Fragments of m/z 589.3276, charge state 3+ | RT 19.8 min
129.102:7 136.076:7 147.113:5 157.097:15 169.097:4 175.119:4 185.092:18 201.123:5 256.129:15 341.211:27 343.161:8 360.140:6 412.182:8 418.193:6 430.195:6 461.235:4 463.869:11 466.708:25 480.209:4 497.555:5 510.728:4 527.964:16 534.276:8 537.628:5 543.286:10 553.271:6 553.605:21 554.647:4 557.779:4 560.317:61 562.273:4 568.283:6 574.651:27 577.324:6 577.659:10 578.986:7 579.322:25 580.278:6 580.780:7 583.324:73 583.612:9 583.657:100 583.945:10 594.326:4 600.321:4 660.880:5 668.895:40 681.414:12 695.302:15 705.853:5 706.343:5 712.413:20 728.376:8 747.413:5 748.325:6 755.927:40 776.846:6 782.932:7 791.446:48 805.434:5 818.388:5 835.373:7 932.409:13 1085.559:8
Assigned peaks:
175.119  y1
681.414  y6
341.211  y6++
668.895  y12++
712.413  y13++
755.927  y14++
791.446  y15++
527.964  y15+++
560.317  y16+++
185.092  b2
256.129  b3
343.161  b4
430.195  b5
1085.559  b11
543.286  b11++
747.413  y14-NH3++
782.932  y15-NH3++
412.182  b5-H2O
534.276  b11-H2O++
157.097  a2
583.324  precursor-H2O+++
583.657  precursor-NH3+++
169.097  int(PA)
Suggested sequence: SPASSPLTRSTPPVRGR, 0.90
Monoisotopic mass: 1764.9595 Da
Mass error: +0.8 ppm
Explained intensity: 62%
Residues the ladder does not order: P6-T11, P12-G16

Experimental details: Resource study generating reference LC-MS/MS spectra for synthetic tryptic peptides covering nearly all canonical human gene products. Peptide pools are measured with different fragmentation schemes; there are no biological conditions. The sample: run type: standard. Which fragmentation method? HCD. No biological sample was used; the peptides were synthesised.